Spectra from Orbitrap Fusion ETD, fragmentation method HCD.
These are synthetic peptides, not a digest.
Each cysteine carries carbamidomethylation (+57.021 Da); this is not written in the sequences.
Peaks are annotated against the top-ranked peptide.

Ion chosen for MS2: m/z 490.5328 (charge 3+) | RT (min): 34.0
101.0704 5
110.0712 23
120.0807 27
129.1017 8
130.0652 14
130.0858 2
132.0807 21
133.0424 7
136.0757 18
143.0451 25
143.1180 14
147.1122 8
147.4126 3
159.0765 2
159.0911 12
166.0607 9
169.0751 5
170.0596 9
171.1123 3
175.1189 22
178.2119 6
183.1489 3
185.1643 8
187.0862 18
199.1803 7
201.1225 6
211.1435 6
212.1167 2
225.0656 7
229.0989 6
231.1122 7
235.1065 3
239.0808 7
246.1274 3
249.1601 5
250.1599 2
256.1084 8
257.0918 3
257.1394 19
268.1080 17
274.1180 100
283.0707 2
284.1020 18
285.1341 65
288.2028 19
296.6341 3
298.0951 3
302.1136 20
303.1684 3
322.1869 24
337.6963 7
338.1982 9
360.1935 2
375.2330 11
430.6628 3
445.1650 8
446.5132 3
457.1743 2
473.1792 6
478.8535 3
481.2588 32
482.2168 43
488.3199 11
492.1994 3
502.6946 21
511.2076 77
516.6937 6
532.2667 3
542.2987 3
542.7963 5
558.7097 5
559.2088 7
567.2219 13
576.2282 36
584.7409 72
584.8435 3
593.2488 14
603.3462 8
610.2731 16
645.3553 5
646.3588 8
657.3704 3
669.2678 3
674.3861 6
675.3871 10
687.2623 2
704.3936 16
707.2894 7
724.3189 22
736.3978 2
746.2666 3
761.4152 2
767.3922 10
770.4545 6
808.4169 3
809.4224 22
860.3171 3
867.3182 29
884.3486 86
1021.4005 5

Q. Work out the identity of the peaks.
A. 175.1189 [y1 +R], 322.1869 [y2 +F], 482.2168 [y3 +C], 610.2731 [y4 +Q], 724.3189 [y5 +N], 884.3486 [y6 +C], 1021.4005 [y7 +H], 511.2076 [y7(2+)], 584.7409 [y8(2+) +F], 302.1136 [b2 +DW], 746.2666 [b5 +FHC], 860.3171 [b6 +N], 430.6628 [b6(2+)], 593.2488 [y4-17], 707.2894 [y5-17], 867.3182 [y6-17], 502.6946 [y7-17(2+)], 576.2282 [y8-17(2+)], 669.2678 [y9-17(2+)], 284.1020 [b2-18], 274.1180 [a2], 257.1394 [int. FH-28], 285.1341 [int. FH], 298.0951 [int. HC], 445.1650 [int. FHC], 559.2088 [int. FHCN], 101.0704 [immonium Q], 110.0712 [immonium H], 120.0807 [immonium F], 133.0424 [immonium C(cam)], 159.0911 [immonium W]

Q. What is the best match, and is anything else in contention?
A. DWFHCNQCFR
Chance of being right: 99%

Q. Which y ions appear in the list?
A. y1, y2, y3, y4, y5, y6, y7 and y8.